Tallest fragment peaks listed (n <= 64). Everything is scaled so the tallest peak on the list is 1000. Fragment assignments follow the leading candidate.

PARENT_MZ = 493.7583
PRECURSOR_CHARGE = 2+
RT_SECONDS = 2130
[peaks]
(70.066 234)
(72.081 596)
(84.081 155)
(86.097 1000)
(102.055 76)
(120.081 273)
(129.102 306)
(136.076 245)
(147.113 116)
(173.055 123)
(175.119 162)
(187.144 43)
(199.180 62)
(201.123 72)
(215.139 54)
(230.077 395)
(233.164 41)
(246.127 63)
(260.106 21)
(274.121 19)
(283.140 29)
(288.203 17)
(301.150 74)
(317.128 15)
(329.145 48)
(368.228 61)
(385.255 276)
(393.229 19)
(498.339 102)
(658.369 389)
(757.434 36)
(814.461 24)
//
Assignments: 70.07: imm(P) | 72.08: imm(V) | 86.10: imm(L/I) | 173.06: b2 | 175.12: y1 | 230.08: b3 | 246.13: internal C(+57.02)I-28 | 260.11: internal VC(+57.02) | 274.12: internal C(+57.02)I | 288.20: y2 | 301.15: a4 | 317.13: internal GVC(+57.02) | 329.15: b4 | 368.23: y3-17 | 385.26: y3 | 498.34: y4 | 658.37: y5 | 757.43: y6 | 814.46: y7
Suggested sequence: N(+0.98)GGVC(+57.02)IPIR (prob. 98%)
Chemical formula: C41H71N13O13S; Calculated monoisotopic mass: 985.5015 Da; Precursor mass error: +0.6 ppm; Backbone bonds with an ion: 7 of 8; Neutral mass: 985.502 Da; Order taken from the database: N1-G2

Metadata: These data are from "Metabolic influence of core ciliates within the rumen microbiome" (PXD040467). The sample was taken from Bos taurus. Sample conditions: material: rumen fluid; extract: SDS lysate, in-gel tryptic digest. Proteins were digested with trypsin. The mass spectrometer used for acquisition was Q Exactive HF.